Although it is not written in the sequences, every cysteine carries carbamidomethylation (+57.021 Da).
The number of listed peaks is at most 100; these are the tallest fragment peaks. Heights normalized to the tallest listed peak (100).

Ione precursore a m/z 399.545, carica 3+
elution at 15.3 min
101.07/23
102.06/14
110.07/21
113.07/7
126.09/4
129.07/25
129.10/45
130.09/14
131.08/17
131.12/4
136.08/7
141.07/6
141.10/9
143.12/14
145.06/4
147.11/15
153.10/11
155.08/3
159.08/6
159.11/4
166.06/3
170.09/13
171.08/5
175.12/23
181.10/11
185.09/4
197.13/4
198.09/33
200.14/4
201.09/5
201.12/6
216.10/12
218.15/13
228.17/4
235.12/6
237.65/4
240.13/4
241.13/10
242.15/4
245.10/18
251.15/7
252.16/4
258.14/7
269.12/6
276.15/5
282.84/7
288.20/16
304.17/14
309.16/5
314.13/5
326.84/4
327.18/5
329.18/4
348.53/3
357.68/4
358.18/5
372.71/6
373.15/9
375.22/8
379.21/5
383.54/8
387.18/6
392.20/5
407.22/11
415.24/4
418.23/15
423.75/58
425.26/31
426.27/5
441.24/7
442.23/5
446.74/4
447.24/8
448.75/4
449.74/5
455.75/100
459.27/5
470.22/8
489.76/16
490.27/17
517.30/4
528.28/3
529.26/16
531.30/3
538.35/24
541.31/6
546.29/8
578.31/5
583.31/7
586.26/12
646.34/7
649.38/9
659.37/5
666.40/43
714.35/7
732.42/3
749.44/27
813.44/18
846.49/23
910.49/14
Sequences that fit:
  AGSAPM(ox)QLHLR [high, 99%]
PTMs: oxidation on M6
Molecular formula: C50H85N17O15S
Calculated mass: 1195.6132 Da
Matched intensity: 48%
Cleavages seen: 9 of 10
Species: Homo sapiens
Order not shown by the fragments: A1-G2
Explained peaks: 101.07 a2, 110.07 imm(H), 129.07 b2, 175.12 y1, 198.09 b3-H2O, 216.10 b3, 269.12 b4-H2O, 288.20 y2, 373.15 int PM(ox)Q, 375.22 y6-CH4SO^2, 379.21 int QLH, 407.22 y6^2, 423.75 y7-CH4SO^2, 425.26 y3, 447.24 y7-NH3^2, 455.75 y7^2, 538.35 y4, 649.38 y5-NH3, 666.40 y5, 749.44 y6-CH4SO, 813.44 y6, 846.49 y7-CH4SO, 910.49 y7

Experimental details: Sampled organism(s): Homo sapiens. Fragmentation used: HCD.